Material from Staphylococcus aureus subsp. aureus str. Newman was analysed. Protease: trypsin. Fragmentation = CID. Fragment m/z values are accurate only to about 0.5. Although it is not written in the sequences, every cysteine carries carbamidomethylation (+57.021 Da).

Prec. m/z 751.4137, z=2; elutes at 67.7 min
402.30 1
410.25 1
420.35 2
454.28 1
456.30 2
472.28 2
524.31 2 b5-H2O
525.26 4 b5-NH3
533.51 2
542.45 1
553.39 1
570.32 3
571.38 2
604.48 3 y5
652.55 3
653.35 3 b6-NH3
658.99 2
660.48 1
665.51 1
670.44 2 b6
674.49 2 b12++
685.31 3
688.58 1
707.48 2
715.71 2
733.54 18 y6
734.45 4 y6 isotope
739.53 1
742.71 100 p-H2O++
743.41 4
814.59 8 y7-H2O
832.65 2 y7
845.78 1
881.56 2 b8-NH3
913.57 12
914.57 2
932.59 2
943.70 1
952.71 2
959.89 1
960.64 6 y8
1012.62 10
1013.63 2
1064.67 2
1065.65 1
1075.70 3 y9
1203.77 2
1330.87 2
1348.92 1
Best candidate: QGLQDQVEALK[Label:13C(6)15N(2)]EK[Label:13C(6)15N(2)]
Confidence in the match: near certain
Other contenders: n/a
Mods: a heavy SILAC label on K11 and a heavy SILAC label on K13 | Monoisotopic mass: 1500.8119 Da | Bonds covered: 6 of 12 | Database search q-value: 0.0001 | Neutral mass: 1500.813 Da | Stretches of unproven order: Q1-Q4, A9-E12